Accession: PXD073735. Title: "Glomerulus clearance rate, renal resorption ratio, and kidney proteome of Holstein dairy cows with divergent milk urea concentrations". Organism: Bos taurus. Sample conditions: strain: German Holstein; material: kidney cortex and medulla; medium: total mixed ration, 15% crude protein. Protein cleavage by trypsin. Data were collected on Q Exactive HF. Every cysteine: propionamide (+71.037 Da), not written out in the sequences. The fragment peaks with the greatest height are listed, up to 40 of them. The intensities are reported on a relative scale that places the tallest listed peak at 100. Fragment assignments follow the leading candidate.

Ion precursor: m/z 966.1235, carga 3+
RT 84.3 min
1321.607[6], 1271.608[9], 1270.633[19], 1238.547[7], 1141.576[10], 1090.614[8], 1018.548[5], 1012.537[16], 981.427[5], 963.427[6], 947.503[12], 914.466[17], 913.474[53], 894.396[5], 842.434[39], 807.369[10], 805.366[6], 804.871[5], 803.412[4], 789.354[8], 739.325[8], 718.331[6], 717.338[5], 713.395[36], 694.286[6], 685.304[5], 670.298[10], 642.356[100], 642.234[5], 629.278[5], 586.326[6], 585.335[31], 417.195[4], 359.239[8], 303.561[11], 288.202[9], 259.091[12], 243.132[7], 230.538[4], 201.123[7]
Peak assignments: 288.202 (y2); 359.239 (y3); 585.335 (y5); 642.356 (y6); 713.395 (y7); 842.434 (y8); 913.474 (y9); 1012.537 (y10); 1141.576 (y11); 1270.633 (y12); 201.123 (b2); 694.286 (b7); 807.369 (b8); 894.396 (b9); 981.427 (b10); 1238.547 (b12); 789.354 (b8-H2O); 963.427 (b10-H2O); 243.132 (internal-IE); 259.091 (internal-EE); 417.195 (internal-SSIE)
Matches:
#1 SLGTGM[+15.9949]MLSSWATSSIEEVAEAGPEAIR (confidence 50%)
#2 SLGTGMM[+15.9949]LSSWATSSIEEVAEAGPEAIR (confidence 45%)
Source protein: (S)-2-hydroxy-acid oxidase (HAO1, E1BC79); Residues: 100-127; Measured neutral mass: 2895.349 Da